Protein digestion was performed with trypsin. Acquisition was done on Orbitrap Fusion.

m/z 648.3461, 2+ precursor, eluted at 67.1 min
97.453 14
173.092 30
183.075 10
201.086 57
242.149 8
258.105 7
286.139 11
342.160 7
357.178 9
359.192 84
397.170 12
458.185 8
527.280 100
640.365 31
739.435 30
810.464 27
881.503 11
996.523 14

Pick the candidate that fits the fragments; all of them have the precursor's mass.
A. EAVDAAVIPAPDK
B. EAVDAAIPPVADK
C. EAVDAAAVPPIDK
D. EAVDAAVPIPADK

A fits best. Counting the matched b and y ions gives 8 for A, 5 for B, 5 for C and 6 for D.

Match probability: 0.99
Peaks accounted for: a2 = 173.092, b2-H2O = 183.075, b2 = 201.086, int(AAV) = 242.149, int(DAA) = 258.105, int(AVD) = 286.139, y3-NH3 = 342.160, int(AVDA) = 357.178, y3 = 359.192, b4-H2O = 397.170, y5 = 527.280, y6 = 640.365, y7 = 739.435, y8 = 810.464, y9 = 881.503, y10 = 996.523